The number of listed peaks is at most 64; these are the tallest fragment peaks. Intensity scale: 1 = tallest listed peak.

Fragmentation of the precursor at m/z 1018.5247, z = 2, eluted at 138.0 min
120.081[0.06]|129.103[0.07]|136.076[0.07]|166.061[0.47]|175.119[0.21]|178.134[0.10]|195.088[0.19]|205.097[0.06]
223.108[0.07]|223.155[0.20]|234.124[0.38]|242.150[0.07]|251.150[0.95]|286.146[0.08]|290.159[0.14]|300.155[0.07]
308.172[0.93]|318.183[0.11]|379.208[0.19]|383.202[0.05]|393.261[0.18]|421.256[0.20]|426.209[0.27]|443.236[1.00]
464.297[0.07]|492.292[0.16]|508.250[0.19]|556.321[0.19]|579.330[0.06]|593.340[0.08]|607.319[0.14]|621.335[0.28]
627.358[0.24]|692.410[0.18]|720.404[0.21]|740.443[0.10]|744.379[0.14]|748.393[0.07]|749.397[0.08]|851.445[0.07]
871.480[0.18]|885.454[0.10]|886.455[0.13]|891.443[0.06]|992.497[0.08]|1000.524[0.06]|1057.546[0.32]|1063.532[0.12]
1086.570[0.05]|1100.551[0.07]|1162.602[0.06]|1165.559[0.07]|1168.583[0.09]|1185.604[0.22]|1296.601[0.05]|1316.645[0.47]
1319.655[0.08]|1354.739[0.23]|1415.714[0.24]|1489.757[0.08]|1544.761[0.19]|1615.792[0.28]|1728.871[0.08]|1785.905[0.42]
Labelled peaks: {"y1": 175.119, "y4": 443.236, "y5": 556.321, "y6": 627.358, "y7": 740.443, "y8": 871.480, "y9": 1000.524, "y10": 1057.546, "y11": 1185.604, "y12": 1316.645, "y13": 1415.714, "y14": 1544.761, "y15": 1615.792, "y16": 1728.871, "y17": 1785.905, "b2": 251.150, "b3": 308.172, "b4": 421.256, "b5": 492.292, "b6": 621.335, "b7": 720.404, "b8": 851.445, "b11": 1165.559, "b12": 1296.601, "y4-NH3": 426.209, "y11-NH3": 1168.583, "b3-H2O": 290.159, "a2": 223.155, "a4": 393.261, "a5": 464.297, "a6": 593.340, "a7": 692.410, "int(HG)": 195.088, "int(GLA)": 242.150, "int(AEV)": 300.155, "int(HGLA)": 379.208}
Likeliest peptide: IHGLAEVMQGEMIALPGNR
Confidence: 99%
Runners-up: none
Mods: none; Theoretical neutral mass: 2035.0343 Da; Precursor mass error: +0.3 ppm; Matched intensity: 73%; Backbone bonds with an ion: 15 of 18; Protein: ATP synthase subunit alpha (atpA, B4F0E5); Residues: 41-59; Species: Proteus mirabilis; Order not fixed by the main ion series: I1-H2, P16-N18

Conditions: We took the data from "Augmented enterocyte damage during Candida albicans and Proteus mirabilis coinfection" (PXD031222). The study's record names Candida albicans and Proteus mirabilis HI4320. The sample: strain: HI4320; medium: KBM cell culture medium; treatment: none (unconditioned medium); time: 5 h. enzyme=trypsin. The instrument was Q Exactive HF.